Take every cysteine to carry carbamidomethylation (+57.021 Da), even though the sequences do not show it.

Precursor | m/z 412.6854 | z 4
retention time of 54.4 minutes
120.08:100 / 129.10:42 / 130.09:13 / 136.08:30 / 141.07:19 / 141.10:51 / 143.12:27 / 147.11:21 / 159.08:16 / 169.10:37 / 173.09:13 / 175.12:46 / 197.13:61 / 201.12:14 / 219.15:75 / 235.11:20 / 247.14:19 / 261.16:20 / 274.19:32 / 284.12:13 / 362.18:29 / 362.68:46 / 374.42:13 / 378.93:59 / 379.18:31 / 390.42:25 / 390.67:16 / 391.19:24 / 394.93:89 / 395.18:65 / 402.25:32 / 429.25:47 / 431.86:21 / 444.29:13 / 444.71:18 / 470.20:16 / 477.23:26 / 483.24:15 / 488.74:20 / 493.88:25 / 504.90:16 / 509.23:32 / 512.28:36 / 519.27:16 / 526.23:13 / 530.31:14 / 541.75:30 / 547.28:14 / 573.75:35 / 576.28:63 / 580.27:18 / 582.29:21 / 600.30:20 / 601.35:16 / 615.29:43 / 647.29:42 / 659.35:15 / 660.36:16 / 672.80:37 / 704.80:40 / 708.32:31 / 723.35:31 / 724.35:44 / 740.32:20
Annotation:
175.12 y1
391.19 y3
444.71 y7++
509.23 y8++
573.75 y9++
647.29 y10++
431.86 y10+++
704.80 y11++
470.20 y11+++
740.32 y12++
493.88 y12+++
526.23 y13+++
394.93 y13++++
169.10 b2
724.35 y6-NH3
362.68 y6-NH3++
477.23 y8-CH4SO++
541.75 y9-CH4SO++
615.29 y10-CH4SO++
672.80 y11-CH4SO++
708.32 y12-CH4SO++
141.10 a2
120.08 imm F
395.18 y13++++ isotope
Hits: {"APADFEEM[+15.9949]RGHSER": 0.99}
Modified residues: oxidation on M8 | Chemical formula: C67H102N22O25S | Monoisotopic mass: 1646.7107 Da | Precursor mass error: +1.1 ppm | Bonds covered: 9 of 13 | Neutral mass: 1646.712 Da | Order not fixed by the main ion series: M8-H11, S12-E13

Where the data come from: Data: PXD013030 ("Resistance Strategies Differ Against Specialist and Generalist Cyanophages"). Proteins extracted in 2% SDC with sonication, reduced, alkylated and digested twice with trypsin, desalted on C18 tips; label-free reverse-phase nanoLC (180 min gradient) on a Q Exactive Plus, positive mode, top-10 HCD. The sample: organism: Synechococcus; treatment: cyanophage infection. Protease used: trypsin. MS/MS fragmentation: HCD.